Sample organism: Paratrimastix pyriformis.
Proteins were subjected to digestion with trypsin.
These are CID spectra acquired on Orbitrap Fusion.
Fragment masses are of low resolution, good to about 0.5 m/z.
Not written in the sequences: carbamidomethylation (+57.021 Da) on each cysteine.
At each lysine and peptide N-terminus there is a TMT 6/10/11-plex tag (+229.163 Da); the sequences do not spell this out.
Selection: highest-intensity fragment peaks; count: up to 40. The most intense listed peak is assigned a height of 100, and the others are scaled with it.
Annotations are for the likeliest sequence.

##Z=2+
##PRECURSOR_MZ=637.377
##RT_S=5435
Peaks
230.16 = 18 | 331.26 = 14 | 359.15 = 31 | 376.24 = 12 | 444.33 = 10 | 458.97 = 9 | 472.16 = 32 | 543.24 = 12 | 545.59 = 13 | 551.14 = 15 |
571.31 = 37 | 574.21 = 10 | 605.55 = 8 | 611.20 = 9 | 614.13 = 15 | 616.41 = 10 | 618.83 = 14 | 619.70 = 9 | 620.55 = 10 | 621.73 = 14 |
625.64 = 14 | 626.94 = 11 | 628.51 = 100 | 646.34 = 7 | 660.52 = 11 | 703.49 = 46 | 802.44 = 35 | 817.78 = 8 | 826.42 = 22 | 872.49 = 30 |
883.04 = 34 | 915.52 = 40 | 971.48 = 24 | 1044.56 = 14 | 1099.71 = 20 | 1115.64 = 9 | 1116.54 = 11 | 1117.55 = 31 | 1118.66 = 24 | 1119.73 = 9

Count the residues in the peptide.
Its length is 9 residues.

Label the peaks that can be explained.
646.34 y5 | 703.49 y6 +G | 802.44 y7 +V | 915.52 y8 +I | 359.15 b1 +E | 472.16 b2 +I | 571.31 b3 +V | 872.49 b6 +GPF | 971.48 b7 +V | 1099.71 b8 +Q | 331.26 a1 | 444.33 a2 | 543.24 a3 | 628.51 precursor-H2O^2+

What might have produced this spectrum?
EIVGPFVQR (prob. 99%)

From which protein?
Ras-GAP domain-containing protein (PAPYR_12032, A0ABQ8U2L4), residues 132 to 140; number of other genes with the same peptide: 2.